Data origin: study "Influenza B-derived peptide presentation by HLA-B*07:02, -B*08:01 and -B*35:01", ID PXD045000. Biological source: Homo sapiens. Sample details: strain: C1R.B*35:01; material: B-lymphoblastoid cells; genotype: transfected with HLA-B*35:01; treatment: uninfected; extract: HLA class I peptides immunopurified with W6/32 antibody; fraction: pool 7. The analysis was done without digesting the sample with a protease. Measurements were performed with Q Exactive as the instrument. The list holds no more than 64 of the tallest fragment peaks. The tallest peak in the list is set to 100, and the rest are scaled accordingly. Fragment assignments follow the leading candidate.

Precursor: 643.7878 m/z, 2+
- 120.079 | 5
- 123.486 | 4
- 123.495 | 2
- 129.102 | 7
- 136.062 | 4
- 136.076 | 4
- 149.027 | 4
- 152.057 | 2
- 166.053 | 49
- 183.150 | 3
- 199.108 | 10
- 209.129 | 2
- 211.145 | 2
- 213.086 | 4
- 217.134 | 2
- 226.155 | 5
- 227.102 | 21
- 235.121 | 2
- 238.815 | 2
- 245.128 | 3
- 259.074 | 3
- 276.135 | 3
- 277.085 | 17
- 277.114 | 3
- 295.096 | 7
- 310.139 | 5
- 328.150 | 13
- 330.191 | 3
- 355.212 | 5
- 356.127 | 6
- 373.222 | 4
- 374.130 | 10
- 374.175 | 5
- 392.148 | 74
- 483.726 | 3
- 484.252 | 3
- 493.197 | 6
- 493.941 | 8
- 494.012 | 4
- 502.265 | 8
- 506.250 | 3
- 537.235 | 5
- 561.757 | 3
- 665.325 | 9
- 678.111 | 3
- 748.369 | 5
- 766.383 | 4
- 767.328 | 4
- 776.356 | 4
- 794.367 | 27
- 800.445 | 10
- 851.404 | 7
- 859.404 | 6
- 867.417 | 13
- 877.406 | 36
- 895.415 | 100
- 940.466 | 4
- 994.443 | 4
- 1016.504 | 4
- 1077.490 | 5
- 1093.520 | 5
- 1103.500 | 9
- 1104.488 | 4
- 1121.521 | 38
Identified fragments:
  120.079 imm. F
  136.076 imm. Y
  166.053 y1
  199.108 int. TP
  209.129 b2-NH3
  217.134 int. PF-CO
  226.155 b2
  227.102 int. PE
  245.128 int. PF
  277.085 y2-H2O
  295.096 y2
  328.150 y3-CH4SO
  355.212 b3-H2O
  373.222 b3
  392.148 y3
  484.252 b4-H2O
  493.197 y4
  502.265 b4
  537.235 int. PFEY
  665.325 b5
  767.328 int. PFEYET
  776.356 b6-H2O
  794.367 b6
  867.417 a7
  877.406 b7-H2O
  895.415 b7
  1093.520 a9
  1103.500 b9-H2O
  1104.488 b9-NH3
  1121.521 b9
ID: KPFEYETPEM(ox), 0.99
Formula: C58H83N11O20S
Cleavages seen: 8 of 9
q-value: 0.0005
Organism: Homo sapiens